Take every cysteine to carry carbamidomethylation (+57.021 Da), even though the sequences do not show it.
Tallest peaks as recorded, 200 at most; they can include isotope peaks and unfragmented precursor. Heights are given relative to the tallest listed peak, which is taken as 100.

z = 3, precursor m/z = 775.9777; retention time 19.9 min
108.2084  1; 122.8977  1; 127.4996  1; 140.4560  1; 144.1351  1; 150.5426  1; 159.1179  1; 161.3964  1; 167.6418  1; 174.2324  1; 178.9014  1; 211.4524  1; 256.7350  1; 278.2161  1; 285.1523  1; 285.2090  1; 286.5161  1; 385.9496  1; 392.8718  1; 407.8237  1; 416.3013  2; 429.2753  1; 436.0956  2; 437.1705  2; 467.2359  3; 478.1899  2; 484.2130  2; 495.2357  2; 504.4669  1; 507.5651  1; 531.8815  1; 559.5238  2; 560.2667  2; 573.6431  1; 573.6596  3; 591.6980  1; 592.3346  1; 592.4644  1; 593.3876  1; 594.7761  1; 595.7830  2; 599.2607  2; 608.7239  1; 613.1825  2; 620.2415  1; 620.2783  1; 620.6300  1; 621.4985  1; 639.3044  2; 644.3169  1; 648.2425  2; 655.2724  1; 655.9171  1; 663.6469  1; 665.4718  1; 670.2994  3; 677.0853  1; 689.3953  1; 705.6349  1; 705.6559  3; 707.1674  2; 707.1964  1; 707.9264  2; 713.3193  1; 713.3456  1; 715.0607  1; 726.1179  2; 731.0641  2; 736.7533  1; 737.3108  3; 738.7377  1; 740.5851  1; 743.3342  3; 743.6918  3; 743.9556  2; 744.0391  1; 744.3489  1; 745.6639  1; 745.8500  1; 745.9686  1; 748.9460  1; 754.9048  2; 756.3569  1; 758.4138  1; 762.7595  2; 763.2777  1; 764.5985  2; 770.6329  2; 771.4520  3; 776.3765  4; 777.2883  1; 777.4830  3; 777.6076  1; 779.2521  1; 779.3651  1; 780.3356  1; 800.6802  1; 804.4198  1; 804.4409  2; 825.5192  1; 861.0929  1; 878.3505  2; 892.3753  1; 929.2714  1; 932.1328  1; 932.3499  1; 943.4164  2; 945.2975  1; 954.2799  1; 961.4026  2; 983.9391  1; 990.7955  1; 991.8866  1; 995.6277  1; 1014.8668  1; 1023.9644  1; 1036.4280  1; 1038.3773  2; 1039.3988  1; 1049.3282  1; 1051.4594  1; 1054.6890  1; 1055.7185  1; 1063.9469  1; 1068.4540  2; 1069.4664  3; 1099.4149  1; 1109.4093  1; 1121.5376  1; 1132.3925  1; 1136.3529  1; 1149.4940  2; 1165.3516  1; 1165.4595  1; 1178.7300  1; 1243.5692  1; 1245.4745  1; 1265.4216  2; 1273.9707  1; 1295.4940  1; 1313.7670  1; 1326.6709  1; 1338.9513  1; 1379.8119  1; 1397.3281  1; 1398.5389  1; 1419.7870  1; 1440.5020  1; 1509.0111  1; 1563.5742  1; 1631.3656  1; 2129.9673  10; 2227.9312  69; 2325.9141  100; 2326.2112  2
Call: KDS[+79.9663]NELS[+79.9663]DSAGEEDSADLKR (0.50); else KDSNELS[+79.9663]DS[+79.9663]AGEEDSADLKR (0.40)
Localization is not certain.
Annotated peaks for the leading candidate:
- y3, 416.30
- y8²⁺, 467.24
- y10²⁺, 560.27
- y11²⁺, 595.78
- y12²⁺, 639.30
- b12-H3PO4²⁺, 648.24
- y6, 689.40
- y7, 804.42
- y16-H2O²⁺, 892.38
- b9-H3PO4, 1038.38
- b8, 1049.33
- y19²⁺, 1099.41
- b10-H3PO4, 1109.41
- b9, 1136.35
- b12-H3PO4, 1295.49
- p, 2325.91

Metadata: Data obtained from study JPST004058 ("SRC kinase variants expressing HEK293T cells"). Sample species: Homo sapiens. Sample conditions: strain: HEK293T; material: cell lysate; extract: TiO2 phosphopeptide enrichment. Proteolysis was carried out with trypsin.